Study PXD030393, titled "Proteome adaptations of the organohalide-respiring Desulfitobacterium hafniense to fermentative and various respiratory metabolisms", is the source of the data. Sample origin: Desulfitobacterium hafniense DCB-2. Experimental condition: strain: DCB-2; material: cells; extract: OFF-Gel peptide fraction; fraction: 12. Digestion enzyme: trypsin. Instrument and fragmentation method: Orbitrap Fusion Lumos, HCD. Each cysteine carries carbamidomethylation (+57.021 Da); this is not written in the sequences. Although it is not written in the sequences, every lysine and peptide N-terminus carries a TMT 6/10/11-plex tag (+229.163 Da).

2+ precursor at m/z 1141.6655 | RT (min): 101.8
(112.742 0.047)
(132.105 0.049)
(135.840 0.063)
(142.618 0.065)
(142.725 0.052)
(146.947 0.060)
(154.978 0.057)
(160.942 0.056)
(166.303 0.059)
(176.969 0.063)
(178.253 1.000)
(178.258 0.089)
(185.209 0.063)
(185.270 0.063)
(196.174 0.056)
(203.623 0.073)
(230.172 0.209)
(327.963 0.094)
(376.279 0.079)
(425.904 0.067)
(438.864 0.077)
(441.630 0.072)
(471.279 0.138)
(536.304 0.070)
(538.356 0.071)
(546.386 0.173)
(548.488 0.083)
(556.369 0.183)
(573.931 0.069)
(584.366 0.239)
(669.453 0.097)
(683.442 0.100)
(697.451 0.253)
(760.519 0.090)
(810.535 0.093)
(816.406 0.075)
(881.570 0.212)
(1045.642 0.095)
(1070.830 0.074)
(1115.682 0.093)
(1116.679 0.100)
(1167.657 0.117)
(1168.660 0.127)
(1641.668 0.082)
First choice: GPSIIIAYAPCINHGLK [0.99]
Mods: only the fixed ones | Calculated mass: 2281.3022 Da | Bond coverage: 9 of 16 | Taxon: Desulfitobacterium hafniense | Precursor neutral mass: 2281.316 Da
Identified fragments:
whole tag: 230.172
y1: 376.279
b3: 471.279
y3: 546.386
a4: 556.369
b4: 584.366
a5: 669.453
y4: 683.442
b5: 697.451
b6: 810.535
b7: 881.570
b9: 1115.682
b9 M+1: 1116.679
y8: 1167.657
y8 M+1: 1168.660